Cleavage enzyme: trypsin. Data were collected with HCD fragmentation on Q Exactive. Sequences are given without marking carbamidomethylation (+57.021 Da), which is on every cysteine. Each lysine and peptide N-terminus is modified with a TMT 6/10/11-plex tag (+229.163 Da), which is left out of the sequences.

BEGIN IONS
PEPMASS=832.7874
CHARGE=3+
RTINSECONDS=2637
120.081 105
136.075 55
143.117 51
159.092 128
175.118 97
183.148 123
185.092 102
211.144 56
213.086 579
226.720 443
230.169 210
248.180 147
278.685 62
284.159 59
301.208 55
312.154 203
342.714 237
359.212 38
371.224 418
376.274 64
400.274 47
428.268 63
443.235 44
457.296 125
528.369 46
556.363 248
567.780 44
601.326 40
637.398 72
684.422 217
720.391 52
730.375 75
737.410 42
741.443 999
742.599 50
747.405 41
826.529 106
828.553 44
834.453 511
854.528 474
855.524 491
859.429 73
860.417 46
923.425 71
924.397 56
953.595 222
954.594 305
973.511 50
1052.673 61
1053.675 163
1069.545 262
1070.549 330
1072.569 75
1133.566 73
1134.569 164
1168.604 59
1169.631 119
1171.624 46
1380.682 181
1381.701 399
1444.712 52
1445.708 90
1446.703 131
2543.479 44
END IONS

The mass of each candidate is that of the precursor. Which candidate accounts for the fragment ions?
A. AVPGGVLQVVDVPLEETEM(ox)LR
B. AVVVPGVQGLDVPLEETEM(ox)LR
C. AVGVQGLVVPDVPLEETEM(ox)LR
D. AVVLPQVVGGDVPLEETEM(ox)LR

Option C: AVGVQGLVVPDVPLEETEM(ox)LR. Compare the matched b and y ions: 6 for A, 5 for B, 11 for C and 5 for D.

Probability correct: 99%
Annotation: y1 = 175.118, y12 = 1444.712, b1 = 301.208, b2 = 400.274, b3 = 457.296, b4 = 556.363, b5 = 684.422, b6 = 741.443, b7 = 854.528, b8 = 953.595, b9 = 1052.673, y5-CH4SO = 601.326, y6-CH4SO = 730.375, y9-CH4SO = 1069.545, y10-CH4SO = 1168.604, y12-CH4SO = 1380.682, a4 = 528.369, a7 = 826.529, internal VPD = 312.154, whole tag = 230.169, b7+i = 855.524, y9-CH4SO+i = 1070.549, y12+i = 1445.708, y12+2i = 1446.703